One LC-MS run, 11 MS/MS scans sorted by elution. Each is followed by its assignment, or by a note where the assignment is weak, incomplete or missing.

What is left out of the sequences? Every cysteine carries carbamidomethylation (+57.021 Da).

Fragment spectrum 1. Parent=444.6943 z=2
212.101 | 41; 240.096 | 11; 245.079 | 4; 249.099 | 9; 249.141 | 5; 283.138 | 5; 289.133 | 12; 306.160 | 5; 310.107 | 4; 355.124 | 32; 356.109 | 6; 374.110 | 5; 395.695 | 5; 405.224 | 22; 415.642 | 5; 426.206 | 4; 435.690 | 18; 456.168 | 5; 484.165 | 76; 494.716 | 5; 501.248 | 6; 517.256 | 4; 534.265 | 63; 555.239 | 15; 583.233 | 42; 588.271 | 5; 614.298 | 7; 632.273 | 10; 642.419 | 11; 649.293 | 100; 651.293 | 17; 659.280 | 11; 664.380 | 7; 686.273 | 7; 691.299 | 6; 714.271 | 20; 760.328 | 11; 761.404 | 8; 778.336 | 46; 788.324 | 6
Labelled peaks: 649.293 (y5), 484.165 (b4), 534.265 (y4), 583.233 (b5), 212.101 (a2), 355.124 (b3), 405.224 (y3), 714.271 (b6), 435.690 (precursor-H2O++), 555.239 (a5), 289.133 (y2-NH3), 240.096 (b2), 760.328 (y6), 632.273 (y5-NH3), 686.273 (a6), 356.109 (int. E(-18.01)DE), 456.168 (a4), 306.160 (y2)
Putative peptide: QE(-18.01)DEVMR (0.40) or something else (0.60)
Measured neutral mass: 887.374 Da

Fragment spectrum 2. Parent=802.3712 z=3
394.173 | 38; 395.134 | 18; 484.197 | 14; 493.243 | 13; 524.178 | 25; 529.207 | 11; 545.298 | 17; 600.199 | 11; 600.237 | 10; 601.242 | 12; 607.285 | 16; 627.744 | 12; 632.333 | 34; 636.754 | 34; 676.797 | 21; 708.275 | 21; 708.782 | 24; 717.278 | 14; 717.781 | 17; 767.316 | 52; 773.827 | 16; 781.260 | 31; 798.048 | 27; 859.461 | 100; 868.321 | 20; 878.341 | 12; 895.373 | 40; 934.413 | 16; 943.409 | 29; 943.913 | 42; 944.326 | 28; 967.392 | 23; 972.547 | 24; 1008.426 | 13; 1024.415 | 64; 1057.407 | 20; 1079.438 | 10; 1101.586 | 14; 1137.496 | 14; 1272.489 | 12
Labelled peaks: 859.461 (y8), 632.333 (y5), 708.782 (b13-NH3++), 972.547 (y9), 967.392 (b9), 708.275 (b13-H2O++), 868.321 (b8), 545.298 (y4), 717.781 (b13++ isotope), 773.827 (b14++), 717.278 (b13++), 484.197 (b9++), 1101.586 (y10), 600.199 (b5), 600.237 (b11-H2O++)
Putative peptide: MSHEDPGNVSYSEIGGLSEQIR (0.90)
Monoisotopic mass: 2404.0965 Da; Share of listed intensity explained: 37%; Cleavages seen: 8 of 21; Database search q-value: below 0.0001; Measured neutral mass: 2404.092 Da; Stretches of unproven order: M1-D5, P6-N8, S10-S12, G15-L17, E19-R22

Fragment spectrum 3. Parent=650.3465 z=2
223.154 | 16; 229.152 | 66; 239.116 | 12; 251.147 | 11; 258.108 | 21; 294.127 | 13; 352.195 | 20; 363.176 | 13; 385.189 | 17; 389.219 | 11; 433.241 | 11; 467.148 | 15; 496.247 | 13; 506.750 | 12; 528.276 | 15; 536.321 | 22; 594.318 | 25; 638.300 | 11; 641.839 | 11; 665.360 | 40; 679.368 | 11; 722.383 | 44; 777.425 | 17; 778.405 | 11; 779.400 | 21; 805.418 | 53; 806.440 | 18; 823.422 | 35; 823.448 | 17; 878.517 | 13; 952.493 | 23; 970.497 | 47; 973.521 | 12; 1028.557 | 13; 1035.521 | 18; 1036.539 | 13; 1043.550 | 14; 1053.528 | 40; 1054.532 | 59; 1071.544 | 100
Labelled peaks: 1071.544 (b10), 229.152 (y2), 805.418 (b8-H2O), 970.497 (b9), 722.383 (b7), 1053.528 (b10-H2O), 665.360 (b6), 823.422 (b8), 952.493 (b9-H2O), 536.321 (b5), 258.108 (int. AEG), 352.195 (b3), 223.154 (a2), 1043.550 (a10), 641.839 (precursor-NH3++), 251.147 (b2)
Putative peptide: LHTLAEGTFTPL (0.99)
Monoisotopic mass: 1298.6871 Da; Share of listed intensity explained: 59%; Cleavages seen: 8 of 11; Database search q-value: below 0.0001; Measured neutral mass: 1298.678 Da; Stretches of unproven order: L1-H2, L4-A5, P11-L12

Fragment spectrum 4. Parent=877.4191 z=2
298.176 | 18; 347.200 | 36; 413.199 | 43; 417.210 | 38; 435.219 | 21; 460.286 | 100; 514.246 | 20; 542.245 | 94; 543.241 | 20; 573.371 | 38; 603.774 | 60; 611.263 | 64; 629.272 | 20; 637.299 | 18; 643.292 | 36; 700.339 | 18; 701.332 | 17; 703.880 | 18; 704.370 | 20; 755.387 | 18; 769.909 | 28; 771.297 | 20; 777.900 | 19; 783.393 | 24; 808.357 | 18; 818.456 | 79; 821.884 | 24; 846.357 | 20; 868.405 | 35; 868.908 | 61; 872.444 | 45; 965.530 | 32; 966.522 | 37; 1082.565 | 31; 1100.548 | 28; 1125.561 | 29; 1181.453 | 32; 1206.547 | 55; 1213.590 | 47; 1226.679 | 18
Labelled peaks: 460.286 (y4), 542.245 (b5), 818.456 (y7), 611.263 (b6-H2O), 868.908 (precursor-NH3++), 413.199 (b4), 573.371 (y5), 347.200 (y3), 868.405 (precursor-H2O++), 965.530 (y8), 1181.453 (b10), 1125.561 (y9), 514.246 (a5), 629.272 (b6), 771.297 (b7-H2O), 298.176 (b3)
Putative peptide: (+26.02)-LGTDESCFNMILATR (0.90)
Monoisotopic mass: 1752.8175 Da; Share of listed intensity explained: 52%; Cleavages seen: 9 of 14; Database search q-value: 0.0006; Measured neutral mass: 1752.824 Da; Stretches of unproven order: L1-T3, N9-M10, A13-R15

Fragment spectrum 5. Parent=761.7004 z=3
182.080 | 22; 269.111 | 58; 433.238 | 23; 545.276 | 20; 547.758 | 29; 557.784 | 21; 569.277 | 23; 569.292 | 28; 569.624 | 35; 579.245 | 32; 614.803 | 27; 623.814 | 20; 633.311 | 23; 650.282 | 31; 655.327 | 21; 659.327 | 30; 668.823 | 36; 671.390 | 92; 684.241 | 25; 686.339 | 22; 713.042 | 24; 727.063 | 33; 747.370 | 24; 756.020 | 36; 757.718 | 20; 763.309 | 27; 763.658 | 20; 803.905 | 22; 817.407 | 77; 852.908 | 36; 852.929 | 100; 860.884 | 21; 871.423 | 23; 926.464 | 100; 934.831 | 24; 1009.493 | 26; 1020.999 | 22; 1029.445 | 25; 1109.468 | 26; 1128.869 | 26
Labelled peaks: 852.929 (b16++), 926.464 (b17++), 671.390 (b6), 817.407 (b15++), 269.111 (y2), 756.020 (precursor-NH3+++), 579.245 (y4), 650.282 (y5), 659.327 (b12-H2O++), 182.080 (y1), 623.814 (b11-H2O++)
Putative peptide: HIGHLLPMDYSANAIAFYSY (0.90)
Monoisotopic mass: 2282.0830 Da; Share of listed intensity explained: 45%; Cleavages seen: 6 of 19; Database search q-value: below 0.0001; Measured neutral mass: 2282.079 Da; Stretches of unproven order: H1-L6, P7-I15

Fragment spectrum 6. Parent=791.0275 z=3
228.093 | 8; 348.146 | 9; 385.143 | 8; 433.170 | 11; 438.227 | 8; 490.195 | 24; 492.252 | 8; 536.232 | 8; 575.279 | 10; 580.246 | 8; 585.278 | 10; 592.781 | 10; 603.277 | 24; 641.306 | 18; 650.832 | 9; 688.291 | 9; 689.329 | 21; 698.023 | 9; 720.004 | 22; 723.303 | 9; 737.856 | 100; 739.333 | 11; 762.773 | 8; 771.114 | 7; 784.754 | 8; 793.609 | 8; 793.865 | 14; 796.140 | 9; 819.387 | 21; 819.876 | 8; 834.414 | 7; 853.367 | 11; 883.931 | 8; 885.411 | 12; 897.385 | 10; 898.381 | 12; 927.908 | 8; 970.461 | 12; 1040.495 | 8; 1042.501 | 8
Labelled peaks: 737.856 (y12++), 603.277 (b6), 490.195 (b5), 689.329 (y11++), 819.387 (y13++), 898.381 (b8 isotope), 433.170 (b4), 897.385 (b8), 575.279 (a6)
Putative peptide: DVM(+15.99)AGLMYPPPLYDAHELWH (0.90)
Monoisotopic mass: 2370.0813 Da; Share of listed intensity explained: 44%; Cleavages seen: 6 of 19; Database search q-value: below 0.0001; Measured neutral mass: 2370.061 Da; Stretches of unproven order: D1-A4, P10-H20

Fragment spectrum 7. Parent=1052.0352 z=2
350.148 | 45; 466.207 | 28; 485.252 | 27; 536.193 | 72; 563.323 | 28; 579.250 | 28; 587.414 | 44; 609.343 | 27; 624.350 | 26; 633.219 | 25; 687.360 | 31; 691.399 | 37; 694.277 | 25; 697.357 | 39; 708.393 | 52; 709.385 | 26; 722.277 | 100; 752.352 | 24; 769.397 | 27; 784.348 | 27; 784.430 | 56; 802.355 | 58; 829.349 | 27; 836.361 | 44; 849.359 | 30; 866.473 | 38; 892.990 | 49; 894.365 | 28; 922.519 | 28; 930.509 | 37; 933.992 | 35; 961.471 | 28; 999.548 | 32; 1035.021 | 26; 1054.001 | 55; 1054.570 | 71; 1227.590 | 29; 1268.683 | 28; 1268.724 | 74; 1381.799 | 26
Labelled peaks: none
Putative peptide: no confident match
Measured neutral mass: 2102.056 Da

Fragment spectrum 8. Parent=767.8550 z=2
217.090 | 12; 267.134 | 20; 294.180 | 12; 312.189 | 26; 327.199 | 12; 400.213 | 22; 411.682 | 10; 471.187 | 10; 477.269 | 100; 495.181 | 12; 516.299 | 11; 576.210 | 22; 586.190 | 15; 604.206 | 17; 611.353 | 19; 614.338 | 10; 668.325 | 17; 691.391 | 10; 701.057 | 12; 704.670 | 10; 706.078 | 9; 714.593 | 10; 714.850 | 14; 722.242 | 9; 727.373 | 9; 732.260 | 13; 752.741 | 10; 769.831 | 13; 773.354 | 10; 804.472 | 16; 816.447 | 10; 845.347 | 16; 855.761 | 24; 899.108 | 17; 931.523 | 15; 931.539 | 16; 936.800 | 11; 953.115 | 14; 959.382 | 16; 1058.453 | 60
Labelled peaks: 477.269 (y4), 1058.453 (b10), 312.189 (int. PIT), 576.210 (a6), 267.134 (y2), 604.206 (b6), 845.347 (b8), 959.382 (b9), 931.523 (y8), 586.190 (b6-H2O), 732.260 (b7), 294.180 (int. PIT-H2O)
Putative peptide: GDCDGVQINVPITF (0.90)
Monoisotopic mass: 1533.7133 Da; Share of listed intensity explained: 48%; Cleavages seen: 6 of 13; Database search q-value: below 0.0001; Measured neutral mass: 1533.695 Da; Stretches of unproven order: G1-V6, P11-I12, T13-F14

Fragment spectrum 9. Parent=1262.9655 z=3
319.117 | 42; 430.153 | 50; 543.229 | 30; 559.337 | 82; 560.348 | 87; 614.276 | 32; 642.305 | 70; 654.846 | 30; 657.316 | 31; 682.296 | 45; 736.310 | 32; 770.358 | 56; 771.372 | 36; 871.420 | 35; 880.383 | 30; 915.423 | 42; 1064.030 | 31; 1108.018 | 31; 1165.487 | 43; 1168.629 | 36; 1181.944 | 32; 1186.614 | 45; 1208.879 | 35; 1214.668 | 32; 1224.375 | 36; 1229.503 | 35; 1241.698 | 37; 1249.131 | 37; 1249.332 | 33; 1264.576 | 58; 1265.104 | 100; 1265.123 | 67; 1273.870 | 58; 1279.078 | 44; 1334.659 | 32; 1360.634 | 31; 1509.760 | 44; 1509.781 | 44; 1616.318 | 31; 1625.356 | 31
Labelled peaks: 642.305 (b6), 770.358 (b8), 430.153 (b4), 682.296 (b7-NH3), 871.420 (b9)
Putative peptide: EGDQIVGATIYFDNLQSGEVTQLLNTMGHHTVGLK isolated at M+1 (0.25) or something else (0.75)
Measured neutral mass: 3785.875 Da (M+1 peak)

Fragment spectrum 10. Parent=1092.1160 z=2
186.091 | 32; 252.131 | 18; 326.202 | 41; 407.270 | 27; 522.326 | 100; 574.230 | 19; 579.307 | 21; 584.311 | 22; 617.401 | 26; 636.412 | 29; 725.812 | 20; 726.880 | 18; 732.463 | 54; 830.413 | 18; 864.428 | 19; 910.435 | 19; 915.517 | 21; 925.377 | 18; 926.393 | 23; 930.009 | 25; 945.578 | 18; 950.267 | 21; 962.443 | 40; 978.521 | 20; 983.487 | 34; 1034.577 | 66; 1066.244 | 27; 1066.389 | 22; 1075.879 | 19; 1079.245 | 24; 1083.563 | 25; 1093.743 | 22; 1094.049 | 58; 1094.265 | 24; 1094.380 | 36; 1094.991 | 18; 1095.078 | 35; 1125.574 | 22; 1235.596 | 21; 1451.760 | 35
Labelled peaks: 522.326 (y5), 1034.577 (b20++), 732.463 (y7), 326.202 (y3), 1451.760 (b14), 983.487 (b9), 617.401 (int. PIPVPL), 584.311 (b5), 945.578 (y9)
Putative peptide: YAHLVDVGQVGVNVPIPVPLP (0.90)
Monoisotopic mass: 2182.2150 Da; Share of listed intensity explained: 34%; Cleavages seen: 7 of 20; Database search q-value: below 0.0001; Measured neutral mass: 2182.217 Da; Stretches of unproven order: Y1-V5, D6-Q9, V10-V12, N13-V14, P15-I16, P17-V18, P19-L20

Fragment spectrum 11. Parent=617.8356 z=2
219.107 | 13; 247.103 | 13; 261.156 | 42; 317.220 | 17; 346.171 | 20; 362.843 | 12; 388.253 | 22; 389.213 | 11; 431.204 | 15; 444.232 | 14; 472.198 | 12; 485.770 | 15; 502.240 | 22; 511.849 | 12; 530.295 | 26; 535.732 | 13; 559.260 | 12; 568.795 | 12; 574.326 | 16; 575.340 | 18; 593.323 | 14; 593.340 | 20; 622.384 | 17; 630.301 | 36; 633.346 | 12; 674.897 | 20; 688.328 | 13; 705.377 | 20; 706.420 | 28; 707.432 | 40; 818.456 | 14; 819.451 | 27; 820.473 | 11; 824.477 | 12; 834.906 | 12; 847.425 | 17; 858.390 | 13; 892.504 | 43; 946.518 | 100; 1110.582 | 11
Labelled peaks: 946.518 (y9), 261.156 (a2), 530.295 (b5), 388.253 (y4), 346.171 (b3), 705.377 (y6), 317.220 (y3), 847.425 (b7), 574.326 (y5), 818.456 (y7)
Putative peptide: (+26.02)-VYGALMWALGK (0.85) or something else (0.15)
Monoisotopic mass: 1233.6580 Da; Share of listed intensity explained: 36%; Cleavages seen: 7 of 10; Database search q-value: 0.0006; Measured neutral mass: 1233.657 Da; Stretches of unproven order: V1-Y2, L9-K11

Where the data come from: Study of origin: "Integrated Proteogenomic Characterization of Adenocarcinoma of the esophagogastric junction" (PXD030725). Taxonomy: Homo sapiens. Sample details: material: esophagogastric junction tissue. The protease here was trypsin. The mass spectrometer used for acquisition was autoflex.